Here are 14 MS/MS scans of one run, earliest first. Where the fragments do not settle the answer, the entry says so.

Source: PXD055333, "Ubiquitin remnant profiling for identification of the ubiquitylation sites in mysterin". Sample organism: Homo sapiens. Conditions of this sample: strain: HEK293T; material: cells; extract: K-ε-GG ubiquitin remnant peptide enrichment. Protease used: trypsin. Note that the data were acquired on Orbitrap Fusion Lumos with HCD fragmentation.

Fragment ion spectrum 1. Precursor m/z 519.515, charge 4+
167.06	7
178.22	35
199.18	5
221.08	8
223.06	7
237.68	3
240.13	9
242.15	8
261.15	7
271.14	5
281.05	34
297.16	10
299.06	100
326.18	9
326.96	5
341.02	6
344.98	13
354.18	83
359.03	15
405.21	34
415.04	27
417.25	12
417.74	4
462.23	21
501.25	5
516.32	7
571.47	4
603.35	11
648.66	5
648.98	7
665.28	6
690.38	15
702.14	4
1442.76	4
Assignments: 242.15 -> b2, 417.25 -> y3, 516.32 -> y4, 603.35 -> y5, 690.38 -> y6
ID: LQEDTDKANK[GG]QSSVLER 0.50; else LQEDTDK[GG]ANKQSSVLER 0.40
The fragments leave the site open.
Protein match: Nucleoprotein TPR (TPR, P12270)
Position in protein: 468-484

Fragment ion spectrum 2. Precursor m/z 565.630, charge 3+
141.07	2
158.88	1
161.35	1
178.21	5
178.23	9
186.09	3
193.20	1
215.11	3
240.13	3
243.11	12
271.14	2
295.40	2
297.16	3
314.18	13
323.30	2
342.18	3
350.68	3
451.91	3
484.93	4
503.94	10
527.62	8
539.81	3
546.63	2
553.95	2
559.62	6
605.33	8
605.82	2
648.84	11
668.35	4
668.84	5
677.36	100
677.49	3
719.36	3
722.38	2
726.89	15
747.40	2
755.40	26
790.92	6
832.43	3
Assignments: 186.09 -> b3, 215.11 -> a4, 243.11 -> b4, 314.18 -> a5, 342.18 -> b5, 503.94 -> y14+++, 527.62 -> y15+++, 539.81 -> y9++, 546.63 -> y16+++, 559.62 -> precursor-H2O+++, 605.33 -> y10++, 648.84 -> y11++, 668.35 -> y12-H2O++, 668.84 -> y12-NH3++, 677.36 -> y12++, 719.36 -> y6-NH3, 726.89 -> y13++, 755.40 -> y14++, 790.92 -> y15++
ID: GGAGVGSMTKIYGGRQR 0.90
Protein match: Small ribosomal subunit protein eS19 (RPS19, P39019)
Position in protein: 68-84

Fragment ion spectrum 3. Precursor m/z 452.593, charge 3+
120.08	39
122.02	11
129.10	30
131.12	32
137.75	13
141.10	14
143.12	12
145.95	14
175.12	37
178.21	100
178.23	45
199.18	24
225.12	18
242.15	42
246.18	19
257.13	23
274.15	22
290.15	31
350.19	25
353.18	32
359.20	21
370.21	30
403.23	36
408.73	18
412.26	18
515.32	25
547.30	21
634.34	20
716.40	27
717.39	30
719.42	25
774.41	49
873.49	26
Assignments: 175.12 -> y1, 225.12 -> b2-NH3, 242.15 -> b2, 290.15 -> y2, 353.18 -> b3-NH3, 370.21 -> b3, 403.23 -> y3, 774.41 -> y5
ID: LQQLVEK[GG]IDR 0.99
Protein match: Sal-like protein 2 (SALL2, Q9Y467)
Position in protein: 592-601

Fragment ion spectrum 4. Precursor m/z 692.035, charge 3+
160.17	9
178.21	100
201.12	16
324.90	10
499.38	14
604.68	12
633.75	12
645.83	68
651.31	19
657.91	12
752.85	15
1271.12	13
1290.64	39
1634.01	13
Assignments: 201.12 -> b2, 645.83 -> y11++, 651.31 -> y6, 1290.64 -> y11
ID: ISVTVGNIPK[GG]NSVSSSSQR 0.60

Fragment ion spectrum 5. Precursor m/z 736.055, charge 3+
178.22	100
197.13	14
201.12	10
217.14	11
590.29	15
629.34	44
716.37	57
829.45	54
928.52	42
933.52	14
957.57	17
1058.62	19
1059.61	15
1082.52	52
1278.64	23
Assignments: 197.13 -> PV internal, 590.29 -> b10++, 629.34 -> y4, 716.37 -> y5, 829.45 -> y6, 928.52 -> y7, 1082.52 -> b9, 1278.64 -> b11
ID: KYEQGFITDPVVLSPK[GG]DR 0.90
Protein match: Inosine-5'-monophosphate dehydrogenase 2 (IMPDH2, P12268)
Position in protein: 109-126

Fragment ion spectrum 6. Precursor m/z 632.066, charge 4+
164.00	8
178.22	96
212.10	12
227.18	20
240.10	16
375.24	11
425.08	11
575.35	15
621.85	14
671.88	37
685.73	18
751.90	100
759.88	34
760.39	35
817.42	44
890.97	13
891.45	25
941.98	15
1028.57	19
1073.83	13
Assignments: 240.10 -> b2-H2O, 375.24 -> y3, 575.35 -> y5, 671.88 -> y12++, 751.90 -> y13++, 817.42 -> y14++, 890.97 -> y15++, 1028.57 -> y9
ID: EQGSK[GG]TFMC[Carbamidomethyl]TGRPGWLTVSLR 0.90
Protein match: Delta(24)-sterol reductase (DHCR24, Q15392)
Position in protein: 83-103

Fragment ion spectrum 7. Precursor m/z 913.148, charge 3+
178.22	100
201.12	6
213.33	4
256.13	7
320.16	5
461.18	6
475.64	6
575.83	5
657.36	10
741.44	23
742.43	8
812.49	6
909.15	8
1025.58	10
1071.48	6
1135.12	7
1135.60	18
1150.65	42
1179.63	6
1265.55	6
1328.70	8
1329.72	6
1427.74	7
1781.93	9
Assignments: 256.13 -> PAS internal, 741.44 -> y5, 1025.58 -> y8, 1135.12 -> y21++, 1328.70 -> y11, 1427.74 -> y12, 1781.93 -> y16
ID: VNPASPSGVFPASVVSSEGQVPNLK[GG]R 0.60

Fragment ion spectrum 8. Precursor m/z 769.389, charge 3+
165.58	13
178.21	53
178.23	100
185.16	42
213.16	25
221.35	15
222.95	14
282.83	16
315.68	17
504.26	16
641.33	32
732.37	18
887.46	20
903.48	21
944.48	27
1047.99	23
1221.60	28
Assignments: 185.16 -> a2, 213.16 -> b2, 641.33 -> y5, 732.37 -> y11++, 887.46 -> y7, 944.48 -> y8, 1221.60 -> y10
ID: VLEC[Carbamidomethyl]DIIK[GG]NYGFVHIEDK 0.90

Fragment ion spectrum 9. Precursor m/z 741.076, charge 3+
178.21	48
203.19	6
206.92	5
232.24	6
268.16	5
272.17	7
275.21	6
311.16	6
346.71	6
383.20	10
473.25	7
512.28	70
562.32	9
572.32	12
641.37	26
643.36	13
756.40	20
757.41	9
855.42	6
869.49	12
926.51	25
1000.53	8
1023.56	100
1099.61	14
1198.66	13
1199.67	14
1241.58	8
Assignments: 268.16 -> PGL internal, 272.17 -> y2, 473.25 -> K[GG]MV internal, 512.28 -> y10++, 572.32 -> K[GG]MVV internal, 641.37 -> y6, 756.40 -> y7, 869.49 -> b7, 926.51 -> y9, 1000.53 -> b8, 1023.56 -> y10, 1099.61 -> b9, 1198.66 -> b10, 1199.67 -> b10 M+1
ID: VTQQGLK[GG]MVVPGLDGAQIPR 0.90
Protein match: Fatty acid synthase (FASN, P49327)
Position in protein: 1152-1171

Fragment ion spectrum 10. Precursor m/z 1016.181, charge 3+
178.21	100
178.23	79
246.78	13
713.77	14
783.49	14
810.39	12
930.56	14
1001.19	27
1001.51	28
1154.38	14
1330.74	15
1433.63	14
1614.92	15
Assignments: 783.49 -> y6, 930.56 -> y7, 1330.74 -> y11, 1433.63 -> b14
ID: YGGPPPDSVYSGQQPSVGTEIFVGK[GG]IPR 0.60

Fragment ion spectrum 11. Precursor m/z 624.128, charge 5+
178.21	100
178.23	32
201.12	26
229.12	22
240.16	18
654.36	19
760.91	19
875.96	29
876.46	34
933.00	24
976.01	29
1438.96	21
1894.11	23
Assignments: 201.12 -> a2, 229.12 -> b2, 654.36 -> y11++, 760.91 -> y13++, 875.96 -> y15++, 876.46 -> y15++ M+1, 976.01 -> y17++
ID: VELSDVQNPAISITENVLHFK[GG]AQGHGAK 0.45; else VELSDVQNPAISITENVLHFKAQGHGAK[GG] 0.15
The fragments leave the site open.

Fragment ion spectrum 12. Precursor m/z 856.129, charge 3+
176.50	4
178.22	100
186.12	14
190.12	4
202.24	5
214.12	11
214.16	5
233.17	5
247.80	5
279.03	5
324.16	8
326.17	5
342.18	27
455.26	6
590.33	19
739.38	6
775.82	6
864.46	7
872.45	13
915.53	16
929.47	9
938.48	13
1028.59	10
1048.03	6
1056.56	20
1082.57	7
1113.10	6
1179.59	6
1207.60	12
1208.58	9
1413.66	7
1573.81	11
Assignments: 186.12 -> a2, 214.12 -> b2, 326.17 -> PEV internal, 342.18 -> b3, 455.26 -> b4, 864.46 -> b8-NH3, 915.53 -> y7, 1028.59 -> y8, 1048.03 -> y18-NH3++, 1056.56 -> y18++, 1113.10 -> y19++
ID: NVQLPEVTINEETALAEVNLK[GG]K 0.55; else NVQLPEVTINEETALAEVNLKK[GG] 0.05
The fragments leave the site open.

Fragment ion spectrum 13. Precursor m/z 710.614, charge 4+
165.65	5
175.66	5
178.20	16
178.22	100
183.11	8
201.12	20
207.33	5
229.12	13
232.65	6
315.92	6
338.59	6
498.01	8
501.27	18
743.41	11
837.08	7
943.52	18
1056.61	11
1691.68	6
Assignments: 201.12 -> a2, 229.12 -> b2, 501.27 -> y4, 743.41 -> y5, 943.52 -> y7, 1056.61 -> y8
ID: EVITSDELMAHLGNC[Carbamidomethyl]LLSIK[GG]PQEK 0.60

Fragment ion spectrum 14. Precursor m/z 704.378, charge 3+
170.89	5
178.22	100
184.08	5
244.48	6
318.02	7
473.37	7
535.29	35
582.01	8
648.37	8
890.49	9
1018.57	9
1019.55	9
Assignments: 535.29 -> y4, 648.37 -> y5, 890.49 -> y7, 1018.57 -> y8
ID: YAK[GG]LFADAVQELLPQYK 0.90
Protein match: DNA replication licensing factor MCM7 (MCM7, P33993)
Position in protein: 73-89